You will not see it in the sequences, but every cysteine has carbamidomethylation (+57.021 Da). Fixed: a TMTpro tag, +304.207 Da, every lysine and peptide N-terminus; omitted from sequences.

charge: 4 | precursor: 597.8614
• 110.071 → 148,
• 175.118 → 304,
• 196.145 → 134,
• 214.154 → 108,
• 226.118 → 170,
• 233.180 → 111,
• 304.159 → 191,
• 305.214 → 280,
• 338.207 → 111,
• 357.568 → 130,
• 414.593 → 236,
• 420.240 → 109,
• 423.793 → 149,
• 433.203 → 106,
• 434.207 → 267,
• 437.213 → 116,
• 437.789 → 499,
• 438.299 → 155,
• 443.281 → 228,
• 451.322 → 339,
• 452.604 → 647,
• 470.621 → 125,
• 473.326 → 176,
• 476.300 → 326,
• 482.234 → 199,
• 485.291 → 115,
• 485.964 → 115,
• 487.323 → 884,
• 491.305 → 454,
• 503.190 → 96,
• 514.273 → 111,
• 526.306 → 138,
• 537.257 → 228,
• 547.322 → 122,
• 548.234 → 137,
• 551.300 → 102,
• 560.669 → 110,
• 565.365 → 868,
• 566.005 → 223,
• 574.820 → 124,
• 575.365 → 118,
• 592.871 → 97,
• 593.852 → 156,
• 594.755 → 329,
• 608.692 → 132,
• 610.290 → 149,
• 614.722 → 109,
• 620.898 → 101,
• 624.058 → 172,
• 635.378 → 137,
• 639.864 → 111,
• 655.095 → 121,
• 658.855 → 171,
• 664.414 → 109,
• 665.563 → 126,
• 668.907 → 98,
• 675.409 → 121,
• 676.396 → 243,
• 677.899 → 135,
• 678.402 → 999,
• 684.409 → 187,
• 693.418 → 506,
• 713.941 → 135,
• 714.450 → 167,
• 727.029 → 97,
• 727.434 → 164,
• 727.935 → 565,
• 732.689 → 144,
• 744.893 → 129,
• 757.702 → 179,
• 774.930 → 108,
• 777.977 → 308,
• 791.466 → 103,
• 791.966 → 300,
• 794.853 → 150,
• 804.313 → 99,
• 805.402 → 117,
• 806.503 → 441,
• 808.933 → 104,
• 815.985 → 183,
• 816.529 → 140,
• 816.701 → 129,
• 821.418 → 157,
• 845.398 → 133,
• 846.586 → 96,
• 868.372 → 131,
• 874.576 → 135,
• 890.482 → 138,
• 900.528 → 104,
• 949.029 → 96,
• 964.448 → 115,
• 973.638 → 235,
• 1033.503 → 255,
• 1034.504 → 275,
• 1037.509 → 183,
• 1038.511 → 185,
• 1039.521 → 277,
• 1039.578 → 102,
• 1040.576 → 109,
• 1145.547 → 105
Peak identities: y1 +K (451.322), y2 +N (565.365), y3 +Q (693.418), y4 +I (806.503), b2 +KH (874.576), b2²⁺ (437.789), b3 +V (973.638), b3²⁺ (487.323), b4³⁺ +P (357.568), b6²⁺ +GG (592.871), b7³⁺ +G (414.593), b8²⁺ +N (678.402), b8³⁺ (452.604), b9²⁺ +V (727.935), b10²⁺ +Q (791.966), b11³⁺ +I (566.005), b12³⁺ +Q (608.692), y3-H2O (675.409), y3-NH3 (676.396), internal-PGGGNV (482.234), imm. H (110.071), tag ion (305.214)
Assignment: KHVPGGGNVQIQNK
P(correct): 0.99
Modifications: only the fixed ones | Elemental formula: C87[13C]21H181N25[15N]6O28 | Cleavages seen: 11 of 13 | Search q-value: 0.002 | Protein: Microtubule-associated protein 4 (MAP4, P27816) | Location: 1015-1028 | Protein's organism: Homo sapiens | Observed mass: 2387.416 Da | Peptide ends: one end was not made by the enzyme | Stretches of unproven order: K1-H2

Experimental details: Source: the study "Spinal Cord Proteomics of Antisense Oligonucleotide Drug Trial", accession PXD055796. The sample was obtained from Homo sapiens. Sample details: run type: fraction series; material: spinal cord tissue; extract: high-pH reversed-phase peptide fraction; fraction: 25. Proteolysis: trypsin. Instrument used: Orbitrap Astral. Fragmentation used: HCD.